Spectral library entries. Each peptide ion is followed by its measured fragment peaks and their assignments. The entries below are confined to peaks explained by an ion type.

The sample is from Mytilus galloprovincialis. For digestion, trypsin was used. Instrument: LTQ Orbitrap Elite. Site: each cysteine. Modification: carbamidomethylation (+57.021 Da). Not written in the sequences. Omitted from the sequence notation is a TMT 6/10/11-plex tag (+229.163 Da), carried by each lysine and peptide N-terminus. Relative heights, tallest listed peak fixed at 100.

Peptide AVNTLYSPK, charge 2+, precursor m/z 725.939
[230.1705,100] (intact tag)
[473.3281,71] (y2)
[301.2076,58] (b1)
[615.3669,40] (b4)
[728.4514,34] (b5)
[514.3196,31] (b3)
[273.2128,30] (a1)
[560.3612,27] (y3)
[400.2766,21] (b2)
[891.5138,21] (b6)
[587.3722,19] (a4)
[376.2763,18] (y1)
[723.4256,17] (y4)
[372.2809,16] (a2)
[700.4562,14] (a5)
[978.5470,10] (b7)
[836.5073,9] (y5)
[136.0759,8] (Y immonium)
[315.1658,6] (VNT internal)
[486.3237,6] (a3)
[863.5232,6] (a6)
[597.3557,5] (b4-H2O)
Confidence in the match: almost certain, 99%

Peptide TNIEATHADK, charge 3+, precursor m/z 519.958
[110.0708,100] (H immonium)
[562.3387,84] (y3)
[687.3860,73] (b4)
[230.1697,55] (intact tag)
[558.3434,43] (b3)
[376.2748,40] (y1)
[758.4225,40] (b5)
[491.3015,38] (y2)
[699.3983,32] (y4)
[530.3486,26] (a3)
[859.4718,18] (b6)
[659.3910,15] (a4)
[841.4590,15] (b6-H2O)
[831.4738,12] (a6)
[331.2172,11] (b1)
[102.0539,10] (E immonium)
[730.4261,10] (a5)
[209.1028,7] (HA internal)
[181.1083,6] (HA-CO internal)
[239.1131,6] (TH internal)
[800.4473,5] (y5)
[417.2641,4] (a2)
[303.2217,4] (a1)
[871.4810,4] (y6)
Confidence in the match: almost certain, 99%

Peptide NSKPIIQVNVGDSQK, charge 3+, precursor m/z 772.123
[230.1685,100] (intact tag)
[998.6284,82] (b5)
[763.4086,59] (y5)
[1111.7083,52] (b6)
[591.3613,50] (y3)
[970.6342,49] (a5)
[976.5173,38] (y7)
[376.2728,31] (y1)
[788.4965,25] (b3)
[862.4742,25] (y6)
[1452.8759,22] (b9)
[760.5017,18] (a3)
[1075.5834,17] (y8)
[394.7517,13] (b3^2)
[706.3881,10] (y4)
[344.2111,9] (b1)
[431.2421,9] (b2)
[504.3294,9] (y2)
[486.3223,8] (y2-H2O)
[403.2479,7] (a2)
[959.4870,7] (y7-NH3)
Confidence in the match: almost certain, 99%